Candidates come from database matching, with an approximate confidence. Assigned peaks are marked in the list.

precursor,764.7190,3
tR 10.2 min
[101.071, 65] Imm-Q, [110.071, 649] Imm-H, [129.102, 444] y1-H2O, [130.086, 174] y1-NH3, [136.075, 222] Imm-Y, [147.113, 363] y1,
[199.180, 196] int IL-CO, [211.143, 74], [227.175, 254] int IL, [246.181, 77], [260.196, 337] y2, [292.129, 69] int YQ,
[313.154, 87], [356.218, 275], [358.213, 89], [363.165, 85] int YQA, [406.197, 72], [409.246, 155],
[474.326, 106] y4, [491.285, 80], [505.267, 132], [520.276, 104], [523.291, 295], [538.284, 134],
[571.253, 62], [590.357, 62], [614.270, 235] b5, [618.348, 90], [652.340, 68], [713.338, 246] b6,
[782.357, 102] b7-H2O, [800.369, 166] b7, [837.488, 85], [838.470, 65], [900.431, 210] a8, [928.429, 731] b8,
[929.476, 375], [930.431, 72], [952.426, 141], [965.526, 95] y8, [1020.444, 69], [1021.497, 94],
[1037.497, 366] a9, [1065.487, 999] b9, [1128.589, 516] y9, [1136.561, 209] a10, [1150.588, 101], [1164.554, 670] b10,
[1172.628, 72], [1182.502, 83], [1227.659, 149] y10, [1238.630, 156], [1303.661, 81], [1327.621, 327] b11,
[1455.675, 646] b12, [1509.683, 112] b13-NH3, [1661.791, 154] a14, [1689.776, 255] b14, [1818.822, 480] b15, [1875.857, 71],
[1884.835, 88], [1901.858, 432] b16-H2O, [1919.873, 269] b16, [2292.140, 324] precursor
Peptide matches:
* C(+57.02)RAPEVSQHVYQAYETILK (99%)
Mods: carbamidomethylation on C1
Formula: C101H158N28O31S
Theoretical neutral mass: 2291.1369 Da
Precursor error: -0.7 ppm
Matched intensity: 76%
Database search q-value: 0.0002
Order not fixed by the main ion series: C1-E5, A13-Y14

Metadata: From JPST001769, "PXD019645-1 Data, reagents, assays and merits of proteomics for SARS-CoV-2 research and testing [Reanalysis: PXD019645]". Digestion of the proteins employed trypsin. The measurements were made on Orbitrap Fusion Lumos.